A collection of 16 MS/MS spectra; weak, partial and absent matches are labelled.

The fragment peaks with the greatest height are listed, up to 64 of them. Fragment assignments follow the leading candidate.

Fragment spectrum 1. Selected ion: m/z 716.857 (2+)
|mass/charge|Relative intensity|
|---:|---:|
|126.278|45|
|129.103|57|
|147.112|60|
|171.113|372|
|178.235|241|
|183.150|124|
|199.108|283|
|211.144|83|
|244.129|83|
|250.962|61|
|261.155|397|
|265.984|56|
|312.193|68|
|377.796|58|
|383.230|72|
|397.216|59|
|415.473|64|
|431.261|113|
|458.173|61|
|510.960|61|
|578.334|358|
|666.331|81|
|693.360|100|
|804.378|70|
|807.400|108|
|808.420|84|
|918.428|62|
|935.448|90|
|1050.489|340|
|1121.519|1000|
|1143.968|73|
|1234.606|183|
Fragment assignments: y1 at 147.112; y2 at 261.155; y4 at 431.261; y5 at 578.334; y6 at 693.360; y7 at 807.400; y8 at 935.448; y9 at 1050.489; y10 at 1121.519; y11 at 1234.606; y12(2+) at 666.331; b2 at 199.108; b3 at 312.193; b4 at 383.230; y1-18 at 129.103; y2-17 at 244.129; y8-17 at 918.428; a2 at 171.113; int PI-28 at 183.150; int PI at 211.144
Top hit: TPIADQNN[Deamidated]FGINK, probability 95%
Theoretical neutral mass: 1431.6994 Da
Share of listed intensity explained: 81%
Organism: Trichoplusia ni
Observed mass: 1431.699 Da

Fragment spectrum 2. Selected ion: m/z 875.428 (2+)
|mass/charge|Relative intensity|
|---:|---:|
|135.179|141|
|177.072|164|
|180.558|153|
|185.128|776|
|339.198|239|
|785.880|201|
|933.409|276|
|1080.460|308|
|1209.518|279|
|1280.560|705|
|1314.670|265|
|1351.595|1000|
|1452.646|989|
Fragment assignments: y7 at 933.409; y9 at 1209.518; y10 at 1280.560; y11 at 1351.595; y12 at 1452.646; b2 at 185.128
Top hit: LALTAAEFLAYQC[Carbamidomethyl]EK, carrying a sodium ion in place of a proton (+21.982 Da) at an undetermined site, probability 90%
Observed mass: 1748.841 Da

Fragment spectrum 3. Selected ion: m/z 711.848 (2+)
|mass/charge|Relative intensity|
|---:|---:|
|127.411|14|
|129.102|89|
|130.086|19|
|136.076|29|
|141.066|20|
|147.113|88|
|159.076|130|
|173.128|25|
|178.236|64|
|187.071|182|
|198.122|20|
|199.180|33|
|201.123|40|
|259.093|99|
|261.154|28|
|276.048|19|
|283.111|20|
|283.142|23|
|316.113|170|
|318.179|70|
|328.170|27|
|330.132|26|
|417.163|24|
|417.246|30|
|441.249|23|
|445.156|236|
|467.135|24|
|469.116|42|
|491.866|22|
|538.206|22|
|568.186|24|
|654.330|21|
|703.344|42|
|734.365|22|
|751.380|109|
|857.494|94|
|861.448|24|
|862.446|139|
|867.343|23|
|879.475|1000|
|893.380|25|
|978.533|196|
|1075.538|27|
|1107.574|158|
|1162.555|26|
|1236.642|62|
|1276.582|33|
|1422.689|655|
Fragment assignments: y1 at 147.113; y2 at 261.154; y3 at 318.179; y4 at 417.246; y8 at 857.494; y10 at 1107.574; y11 at 1236.642; y12(2+) at 654.330; b2 at 187.071; b3 at 316.113; b4 at 467.135; b8 at 893.380; b11 at 1162.555; b12 at 1276.582; y1-18 at 129.102; y1-17 at 130.086; a2 at 159.076; precursor-17(2+) at 703.344; precursor at 1422.689; int VPM at 328.170; int PMVL at 441.249
Top hit: DAEEVPMVLVGNK + a sodium ion in place of a proton (+21.982 Da) (site open), probability 90%
Observed mass: 1421.681 Da

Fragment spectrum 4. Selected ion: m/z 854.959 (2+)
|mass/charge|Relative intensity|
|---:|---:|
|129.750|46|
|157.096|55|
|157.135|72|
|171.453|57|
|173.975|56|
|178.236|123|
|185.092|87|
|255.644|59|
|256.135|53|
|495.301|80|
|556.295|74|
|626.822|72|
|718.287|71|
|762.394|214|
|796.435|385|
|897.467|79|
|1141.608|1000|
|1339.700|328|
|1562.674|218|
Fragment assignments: y7 at 796.435; y8 at 897.467; y10 at 1141.608; y12 at 1339.700; y14(2+) at 762.394; a2 at 157.135; int PS-28 at 157.096; int PS at 185.092
Top hit: ALPSPTPFTPPRPDSK at M+1, probability 90%
Theoretical neutral mass: 1706.8992 Da
Share of listed intensity explained: 71%
Observed mass: 1707.903 Da (M+1 peak)

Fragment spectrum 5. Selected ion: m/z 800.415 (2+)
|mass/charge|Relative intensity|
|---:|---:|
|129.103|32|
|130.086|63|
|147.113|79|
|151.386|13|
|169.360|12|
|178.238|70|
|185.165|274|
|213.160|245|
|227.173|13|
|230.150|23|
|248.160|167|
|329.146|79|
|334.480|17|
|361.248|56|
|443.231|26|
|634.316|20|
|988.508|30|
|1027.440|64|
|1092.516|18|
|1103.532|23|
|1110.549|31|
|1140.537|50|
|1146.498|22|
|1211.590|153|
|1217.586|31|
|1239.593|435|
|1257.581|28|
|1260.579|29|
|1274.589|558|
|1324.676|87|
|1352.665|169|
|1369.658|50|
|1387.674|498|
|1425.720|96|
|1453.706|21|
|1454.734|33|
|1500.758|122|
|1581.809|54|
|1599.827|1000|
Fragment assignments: y1 at 147.113; y2 at 248.160; y3 at 361.248; y8 at 988.508; y9 at 1103.532; y10 at 1217.586; y11 at 1274.589; y12 at 1387.674; y13 at 1500.758; b2 at 213.160; b10 at 1110.549; b11 at 1239.593; b12 at 1352.665; b13 at 1453.706; y1-18 at 129.103; y1-17 at 130.086; y2-18 at 230.150; y11-17 at 1257.581; y12-18 at 1369.658; a2 at 185.165; a11 at 1211.590; a12 at 1324.676; a13 at 1425.720; precursor at 1599.827
Top hit: VLLGNDEFLSELTK + a sodium ion in place of a proton (+21.982 Da) (site open), probability 90%
Organism: Trichoplusia ni
Observed mass: 1598.815 Da

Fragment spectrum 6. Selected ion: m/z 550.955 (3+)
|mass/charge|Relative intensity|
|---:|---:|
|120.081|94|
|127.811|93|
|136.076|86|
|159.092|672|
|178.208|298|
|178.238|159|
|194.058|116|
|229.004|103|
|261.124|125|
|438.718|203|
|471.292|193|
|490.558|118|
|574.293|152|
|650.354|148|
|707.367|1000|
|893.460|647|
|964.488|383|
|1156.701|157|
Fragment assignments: nothing assigned
Top hit: unidentified
Observed mass: 1649.843 Da

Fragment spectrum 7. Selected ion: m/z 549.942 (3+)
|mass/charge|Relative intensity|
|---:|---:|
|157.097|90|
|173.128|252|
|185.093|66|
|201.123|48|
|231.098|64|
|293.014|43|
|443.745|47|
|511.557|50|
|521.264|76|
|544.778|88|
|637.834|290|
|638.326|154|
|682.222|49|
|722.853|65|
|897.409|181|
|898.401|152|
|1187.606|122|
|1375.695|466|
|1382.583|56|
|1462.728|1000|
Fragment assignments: y9(2+) at 443.745; y11(2+) at 544.778; y12 at 1187.606; y13(2+) at 637.834; y14 at 1375.695; y15 at 1462.728; b2 at 185.093; y15-18(2+) at 722.853; a2 at 157.097
Top hit: SPSTSVSDRSPGGVSAR at M+1, probability 90%
Theoretical neutral mass: 1645.8020 Da
Share of listed intensity explained: 67%
Organism: Trichoplusia ni
Observed mass: 1646.804 Da (M+1 peak)

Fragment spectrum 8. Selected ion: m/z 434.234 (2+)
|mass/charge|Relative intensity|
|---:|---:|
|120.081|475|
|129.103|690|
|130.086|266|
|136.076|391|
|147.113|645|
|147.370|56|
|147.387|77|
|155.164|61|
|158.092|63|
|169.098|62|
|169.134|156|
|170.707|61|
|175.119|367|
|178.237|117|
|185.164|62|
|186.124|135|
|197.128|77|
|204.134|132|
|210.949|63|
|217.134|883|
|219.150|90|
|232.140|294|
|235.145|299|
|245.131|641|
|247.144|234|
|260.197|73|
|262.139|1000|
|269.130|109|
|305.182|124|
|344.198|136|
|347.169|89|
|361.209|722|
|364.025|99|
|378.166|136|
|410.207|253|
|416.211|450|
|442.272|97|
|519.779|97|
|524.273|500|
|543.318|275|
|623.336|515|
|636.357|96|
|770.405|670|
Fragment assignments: y1 at 147.113; y2 at 262.139; y3 at 361.209; y4 at 524.273; y5 at 623.336; y6 at 770.405; b2 at 245.131; b3 at 344.198; y1-18 at 129.103; y1-17 at 130.086; a2 at 217.134; int FV-28 at 219.150; int FV at 247.144; int YVD at 378.166; int FVY at 410.207; Imm-F at 120.081; Imm-Y at 136.076
Top hit: PFVYVDK, probability 99%
Theoretical neutral mass: 866.4538 Da
Share of listed intensity explained: 70%
Observed mass: 866.453 Da

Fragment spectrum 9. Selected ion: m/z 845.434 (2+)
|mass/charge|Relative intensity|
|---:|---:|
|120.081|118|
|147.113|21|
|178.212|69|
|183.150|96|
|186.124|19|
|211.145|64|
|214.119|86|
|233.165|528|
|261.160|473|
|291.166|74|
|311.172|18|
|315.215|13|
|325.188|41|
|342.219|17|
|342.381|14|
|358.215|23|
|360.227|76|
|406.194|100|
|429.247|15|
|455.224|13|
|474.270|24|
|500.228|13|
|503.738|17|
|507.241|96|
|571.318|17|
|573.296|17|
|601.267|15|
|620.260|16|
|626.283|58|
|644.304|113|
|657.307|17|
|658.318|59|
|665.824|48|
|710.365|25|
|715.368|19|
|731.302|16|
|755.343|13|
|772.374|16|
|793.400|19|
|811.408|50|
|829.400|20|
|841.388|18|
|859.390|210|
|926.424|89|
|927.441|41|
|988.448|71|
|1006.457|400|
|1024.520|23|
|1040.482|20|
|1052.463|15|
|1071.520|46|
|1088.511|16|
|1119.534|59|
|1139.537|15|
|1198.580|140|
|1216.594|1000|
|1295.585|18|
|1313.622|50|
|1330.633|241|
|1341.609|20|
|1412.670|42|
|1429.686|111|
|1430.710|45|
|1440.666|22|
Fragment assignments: y1 at 147.113; y3 at 291.166; y4 at 406.194; y5 at 507.241; y6 at 644.304; y8 at 859.390; y9 at 1006.457; y9(2+) at 503.738; y10 at 1119.534; y11 at 1216.594; y12 at 1330.633; y12(2+) at 665.824; y13 at 1429.686; y13(2+) at 715.368; b2 at 261.160; b3 at 360.227; b4 at 474.270; b5 at 571.318; b14(2+) at 772.374; y6-18 at 626.283; y7-17 at 755.343; y8-18 at 841.388; y9-18 at 988.448; y11-18 at 1198.580; y12-17 at 1313.622; y12-17(2+) at 657.307; y13-17 at 1412.670; b3-18 at 342.219; a2 at 233.165; int PI-28 at 183.150; int VN-28 at 186.124; int PI at 211.145; int VN at 214.119; int VNP at 311.172; int NPI at 325.188; int PIF at 358.215; int FSQH at 500.228; int PIFSQH at 710.365; Imm-F at 120.081
Top hit: FIVNPIFSQHTN[Deamidated]GSK, probability 99%
Theoretical neutral mass: 1688.8522 Da
Share of listed intensity explained: 87%
Organism: Trichoplusia ni
Observed mass: 1688.853 Da

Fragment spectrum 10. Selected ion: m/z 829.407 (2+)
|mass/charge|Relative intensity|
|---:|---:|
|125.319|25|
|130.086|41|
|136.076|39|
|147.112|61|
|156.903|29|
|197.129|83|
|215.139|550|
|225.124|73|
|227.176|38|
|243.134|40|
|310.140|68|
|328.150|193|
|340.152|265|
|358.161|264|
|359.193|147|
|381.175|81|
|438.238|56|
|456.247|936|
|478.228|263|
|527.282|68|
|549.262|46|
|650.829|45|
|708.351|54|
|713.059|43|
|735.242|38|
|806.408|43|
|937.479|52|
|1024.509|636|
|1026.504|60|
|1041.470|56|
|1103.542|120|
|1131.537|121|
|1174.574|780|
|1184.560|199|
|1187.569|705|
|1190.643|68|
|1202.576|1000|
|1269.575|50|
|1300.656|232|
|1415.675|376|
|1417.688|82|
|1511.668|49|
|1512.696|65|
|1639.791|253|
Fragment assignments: nothing assigned
Top hit: unassigned
Observed mass: 1656.799 Da

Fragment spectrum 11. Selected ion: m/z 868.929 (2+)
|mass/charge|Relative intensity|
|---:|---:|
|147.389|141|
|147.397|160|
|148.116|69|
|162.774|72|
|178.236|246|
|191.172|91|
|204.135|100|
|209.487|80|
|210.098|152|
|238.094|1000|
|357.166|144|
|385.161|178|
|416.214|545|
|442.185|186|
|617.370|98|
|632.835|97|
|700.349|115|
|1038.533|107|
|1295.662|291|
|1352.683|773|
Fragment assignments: y2 at 204.135; y4 at 416.214; y6 at 700.349; y12 at 1295.662; y13 at 1352.683; b2 at 238.094; b3 at 385.161; b4 at 442.185; a2 at 210.098; a3 at 357.166
Top hit: [Carbamyl]-GHFGPINSLAFHPDGK, probability 40%; else something else, probability 60%
Observed mass: 1735.843 Da

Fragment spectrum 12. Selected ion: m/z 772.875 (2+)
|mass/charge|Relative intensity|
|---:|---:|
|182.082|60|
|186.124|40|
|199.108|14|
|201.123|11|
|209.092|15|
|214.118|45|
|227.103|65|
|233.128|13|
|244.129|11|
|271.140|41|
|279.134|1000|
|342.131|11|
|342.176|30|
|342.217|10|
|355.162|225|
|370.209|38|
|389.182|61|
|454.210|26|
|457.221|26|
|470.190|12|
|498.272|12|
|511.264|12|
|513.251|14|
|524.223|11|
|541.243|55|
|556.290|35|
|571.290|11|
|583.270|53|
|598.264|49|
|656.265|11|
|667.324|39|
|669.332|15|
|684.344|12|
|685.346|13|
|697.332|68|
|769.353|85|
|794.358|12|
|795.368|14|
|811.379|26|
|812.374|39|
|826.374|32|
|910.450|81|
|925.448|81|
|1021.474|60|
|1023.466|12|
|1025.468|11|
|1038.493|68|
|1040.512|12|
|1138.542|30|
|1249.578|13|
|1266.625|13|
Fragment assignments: y1 at 182.082; y2 at 279.134; b5 at 583.270; b6 at 769.353; b7 at 826.374; b8 at 925.448; b10 at 1138.542; b11 at 1266.625; y3-18 at 389.182; b9-18 at 1021.474; b11-17 at 1249.578; a2 at 201.123; int VN-28 at 186.124; int PE-28 at 199.108; int PE-18 at 209.092; int VN at 214.118; int PE at 227.103; int GVN at 271.140; int DPE at 342.131; int NVQ at 342.176; int PEQ at 355.162; int GVNV at 370.209; int WGVN at 457.221; int DPEQ at 470.190; int PEQW at 541.243; int PEQWG at 598.264; int PEQWGV at 697.332
Top hit: LDPEQWGVNVQPY, probability 99%
Theoretical neutral mass: 1543.7307 Da
Share of listed intensity explained: 81%
Organism: Trichoplusia ni
Observed mass: 1543.735 Da

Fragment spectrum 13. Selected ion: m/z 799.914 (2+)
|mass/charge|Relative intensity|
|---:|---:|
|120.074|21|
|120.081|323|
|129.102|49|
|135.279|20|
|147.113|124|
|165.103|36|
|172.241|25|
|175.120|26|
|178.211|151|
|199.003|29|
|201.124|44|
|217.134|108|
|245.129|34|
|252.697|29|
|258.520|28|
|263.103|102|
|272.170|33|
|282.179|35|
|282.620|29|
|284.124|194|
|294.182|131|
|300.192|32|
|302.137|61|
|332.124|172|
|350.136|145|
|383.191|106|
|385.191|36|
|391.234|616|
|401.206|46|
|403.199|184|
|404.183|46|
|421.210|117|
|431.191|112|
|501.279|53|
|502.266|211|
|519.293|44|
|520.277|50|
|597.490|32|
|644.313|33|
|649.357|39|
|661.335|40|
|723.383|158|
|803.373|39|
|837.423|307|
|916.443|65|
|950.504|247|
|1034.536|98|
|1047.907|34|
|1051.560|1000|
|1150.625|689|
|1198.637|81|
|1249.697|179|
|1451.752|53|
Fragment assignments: y1 at 147.113; y2 at 294.182; y3 at 391.234; y4 at 519.293; y6 at 723.383; y7 at 837.423; y8 at 950.504; y9 at 1051.560; y10 at 1150.625; y11 at 1249.697; y13 at 1451.752; b2 at 263.103; b3 at 350.136; y1-18 at 129.102; y4-18 at 501.279; y4-17 at 502.266; y9-17 at 1034.536; b3-18 at 332.124; b4-18 at 431.191; b9-17 at 916.443; int VT at 201.124; int PF-28 at 217.134; int PF at 245.129; int VVT-18 at 282.179; int N[Deamidated]SV-18 at 284.124; int VVT at 300.192; int N[Deamidated]SV at 302.137; int N[Deamidated]SVV at 401.206; Imm-F at 120.081
Top hit: FN[Deamidated]SVVTLNGFQPFK, probability 99%
Theoretical neutral mass: 1597.8140 Da
Share of listed intensity explained: 81%
Organism: Trichoplusia ni
Observed mass: 1597.813 Da

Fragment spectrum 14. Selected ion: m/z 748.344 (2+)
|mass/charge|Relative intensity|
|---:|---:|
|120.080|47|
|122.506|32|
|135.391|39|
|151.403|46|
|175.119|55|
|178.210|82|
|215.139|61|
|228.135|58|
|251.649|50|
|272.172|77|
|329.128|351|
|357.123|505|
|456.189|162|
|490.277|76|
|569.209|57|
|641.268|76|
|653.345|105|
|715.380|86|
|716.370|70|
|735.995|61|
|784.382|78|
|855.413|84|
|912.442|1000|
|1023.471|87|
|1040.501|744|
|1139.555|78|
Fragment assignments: y1 at 175.119; y2 at 272.172; y4 at 490.277; y5 at 653.345; y6 at 784.382; y7 at 855.413; y8 at 912.442; y9 at 1040.501; y10 at 1139.555; b3 at 357.123; b4 at 456.189; b6 at 641.268; y9-17 at 1023.471; a3 at 329.128; int VQ at 228.135; Imm-F at 120.080
Top hit: C[Carbamidomethyl]N[Ammonia-loss]VVQGAMYAFPR, probability 75%; else something else, probability 25%
Observed mass: 1494.673 Da

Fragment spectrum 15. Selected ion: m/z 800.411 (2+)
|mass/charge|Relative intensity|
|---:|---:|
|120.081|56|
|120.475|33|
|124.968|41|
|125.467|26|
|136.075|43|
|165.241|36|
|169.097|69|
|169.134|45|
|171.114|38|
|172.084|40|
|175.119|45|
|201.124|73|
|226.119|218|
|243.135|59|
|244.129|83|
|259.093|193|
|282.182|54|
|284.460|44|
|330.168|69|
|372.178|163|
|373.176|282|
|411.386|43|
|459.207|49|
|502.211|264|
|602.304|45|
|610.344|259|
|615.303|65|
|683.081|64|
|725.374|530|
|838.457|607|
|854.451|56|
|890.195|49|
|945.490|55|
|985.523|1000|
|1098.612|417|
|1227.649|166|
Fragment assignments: y1 at 175.119; y5 at 610.344; y6 at 725.374; y7 at 838.457; y8 at 985.523; y9 at 1098.612; y10 at 1227.649; b2 at 244.129; b3 at 373.176; b4 at 502.211; b5 at 615.303; b2-18 at 226.119; int LE at 243.135; int EE at 259.093; int LEE at 372.178; Imm-F at 120.081
Top hit: [Carbamyl]-SLEELFLDANHIR, probability 90%
Theoretical neutral mass: 1598.8053 Da
Share of listed intensity explained: 82%
Observed mass: 1598.807 Da

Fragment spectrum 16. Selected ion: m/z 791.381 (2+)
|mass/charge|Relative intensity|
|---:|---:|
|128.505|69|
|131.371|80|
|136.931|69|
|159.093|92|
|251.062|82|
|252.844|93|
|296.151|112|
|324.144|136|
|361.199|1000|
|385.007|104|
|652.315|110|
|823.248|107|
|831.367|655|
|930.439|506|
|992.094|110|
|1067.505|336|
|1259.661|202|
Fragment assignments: y2 at 361.199; y7 at 831.367; y8 at 930.439; y9 at 1067.505; b6 at 652.315; int WH-28 at 296.151; int WH at 324.144; Imm-W at 159.093
Top hit: AIGSWHVGNSPDWR, probability 90%
Theoretical neutral mass: 1580.7484 Da
Share of listed intensity explained: 76%
Organism: Trichoplusia ni
Observed mass: 1580.747 Da

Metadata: The study covers Spodoptera frugiperda and Trichoplusia ni. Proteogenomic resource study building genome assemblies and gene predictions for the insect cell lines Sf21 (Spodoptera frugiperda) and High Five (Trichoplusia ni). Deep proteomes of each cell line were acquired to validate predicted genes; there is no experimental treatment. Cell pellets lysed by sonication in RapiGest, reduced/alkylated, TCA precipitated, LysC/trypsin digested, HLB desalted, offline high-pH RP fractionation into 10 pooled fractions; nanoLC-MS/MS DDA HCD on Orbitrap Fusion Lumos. The proteins had been digested by trypsin. Where isotope peaks gave a fragment's charge, it was converted to its singly charged m/z.